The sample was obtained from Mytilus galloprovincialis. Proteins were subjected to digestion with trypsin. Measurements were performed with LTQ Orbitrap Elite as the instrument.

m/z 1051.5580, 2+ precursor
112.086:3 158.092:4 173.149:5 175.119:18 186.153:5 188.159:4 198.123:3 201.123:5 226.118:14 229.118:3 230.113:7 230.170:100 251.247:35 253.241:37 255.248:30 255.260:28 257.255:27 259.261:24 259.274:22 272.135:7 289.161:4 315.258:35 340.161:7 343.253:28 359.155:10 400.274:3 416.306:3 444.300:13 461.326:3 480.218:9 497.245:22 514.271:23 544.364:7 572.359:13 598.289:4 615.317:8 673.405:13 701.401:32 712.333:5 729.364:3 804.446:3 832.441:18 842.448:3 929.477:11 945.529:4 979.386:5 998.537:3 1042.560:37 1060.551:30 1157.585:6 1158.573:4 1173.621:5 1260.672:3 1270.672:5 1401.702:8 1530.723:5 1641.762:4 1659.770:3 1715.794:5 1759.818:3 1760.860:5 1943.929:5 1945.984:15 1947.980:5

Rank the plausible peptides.
[TMT6plex]-ITQEMIDISLNTPQNR
Confidence: near certain, 99%

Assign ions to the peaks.
112.086 = Imm-R-NH3; 158.092 = y1-NH3; 175.119 = y1; 198.123 = internal-PQ-CO; 201.123 = internal-IS; 226.118 = internal-PQ; 229.118 = internal-ID; 230.113 = internal-TQ; 230.170 = intact tag; 272.135 = y2-NH3; 289.161 = y2; 315.258 = a1; 340.161 = internal-PQN; 343.253 = b1; 359.155 = internal-TQE; 416.306 = a2; 444.300 = b2; 497.245 = y4-NH3; 514.271 = y4; 544.364 = a3; 572.359 = b3; 598.289 = y5-NH3; 615.317 = y5; 673.405 = a4; 701.401 = b4; 712.333 = y6-NH3; 729.364 = y6; 804.446 = a5; 832.441 = b5; 842.448 = y7; 929.477 = y8; 945.529 = b6; 1042.560 = y9; 1060.551 = b7; 1157.585 = y10; 1260.672 = b9; 1270.672 = y11; 1401.702 = y12